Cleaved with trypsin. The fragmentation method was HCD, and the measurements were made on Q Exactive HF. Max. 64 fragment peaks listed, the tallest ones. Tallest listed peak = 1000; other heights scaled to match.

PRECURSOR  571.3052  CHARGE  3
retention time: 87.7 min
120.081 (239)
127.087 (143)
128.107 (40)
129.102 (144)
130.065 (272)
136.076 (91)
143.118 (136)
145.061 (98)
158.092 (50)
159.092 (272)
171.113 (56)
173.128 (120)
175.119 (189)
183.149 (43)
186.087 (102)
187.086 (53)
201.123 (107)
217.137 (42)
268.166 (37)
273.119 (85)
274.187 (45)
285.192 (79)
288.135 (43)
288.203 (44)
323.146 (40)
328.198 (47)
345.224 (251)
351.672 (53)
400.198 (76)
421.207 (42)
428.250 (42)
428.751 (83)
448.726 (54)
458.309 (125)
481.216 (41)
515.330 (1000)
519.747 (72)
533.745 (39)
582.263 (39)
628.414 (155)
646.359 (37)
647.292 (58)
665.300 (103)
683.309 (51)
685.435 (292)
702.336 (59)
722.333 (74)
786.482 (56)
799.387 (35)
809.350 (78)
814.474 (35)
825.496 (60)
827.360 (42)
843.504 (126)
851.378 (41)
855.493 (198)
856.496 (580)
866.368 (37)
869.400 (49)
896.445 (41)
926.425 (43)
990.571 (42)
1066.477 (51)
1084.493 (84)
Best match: VTDKDYFGTGLGIAVR - very strong
Mods: none
Formula: C77H122N20O24
Error: -0.2 ppm
Explained intensity: 51%
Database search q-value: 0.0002
Precursor neutral mass: 1710.894 Da
Marked peaks: imm F (120.081) | imm Y (136.076) | internal GL-CO (143.118) | y1-NH3 (158.092) | internal GL (171.113) | a2 (173.128) | y1 (175.119) | b2 (201.123) | y2 (274.187) | y3-NH3 (328.198) | y3 (345.224) | y4 (458.309) | y5 (515.330) | b10-H2O++ (533.745) | y6 (628.414) | y7 (685.435) | b6 (722.333) | y8 (786.482) | y9-H2O (825.496) | y9 (843.504) | b7 (869.400) | b8 (926.425) | y10 (990.571) | b10-H2O (1066.477) | b10 (1084.493)